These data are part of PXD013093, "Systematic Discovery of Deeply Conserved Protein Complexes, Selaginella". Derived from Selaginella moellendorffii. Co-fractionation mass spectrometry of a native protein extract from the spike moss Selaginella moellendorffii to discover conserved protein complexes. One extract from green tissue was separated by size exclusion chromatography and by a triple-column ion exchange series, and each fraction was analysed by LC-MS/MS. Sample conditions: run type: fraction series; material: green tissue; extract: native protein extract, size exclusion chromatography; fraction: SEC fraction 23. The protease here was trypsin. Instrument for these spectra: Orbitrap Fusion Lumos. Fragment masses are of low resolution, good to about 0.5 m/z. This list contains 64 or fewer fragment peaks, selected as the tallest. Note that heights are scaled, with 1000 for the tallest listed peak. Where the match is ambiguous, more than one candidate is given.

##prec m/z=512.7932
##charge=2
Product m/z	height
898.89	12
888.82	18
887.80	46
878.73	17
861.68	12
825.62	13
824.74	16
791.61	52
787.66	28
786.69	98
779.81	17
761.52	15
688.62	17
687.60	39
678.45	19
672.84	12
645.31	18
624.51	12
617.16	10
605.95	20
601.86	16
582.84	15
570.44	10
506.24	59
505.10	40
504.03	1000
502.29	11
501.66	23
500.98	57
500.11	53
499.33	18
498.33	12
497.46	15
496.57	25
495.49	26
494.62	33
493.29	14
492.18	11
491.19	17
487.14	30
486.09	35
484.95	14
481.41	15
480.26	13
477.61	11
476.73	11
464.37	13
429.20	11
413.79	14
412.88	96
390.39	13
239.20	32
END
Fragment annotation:
* 239.20 = b2
* 494.62 = b5-H2O
* 504.03 = prec-H2O++
* 687.60 = y7
* 688.62 = y7 13C
* 786.69 = y8
* 787.66 = y8 13C
* 887.80 = y9
* 888.82 = y9 13C
First choice: HTVSSPVAVK
Posterior probability: 90%
Mods: none
Mass error: +0.5 ppm
Intensity explained: 58%
Backbone bonds with an ion: 3 of 9
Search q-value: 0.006
Observed mass: 1023.572 Da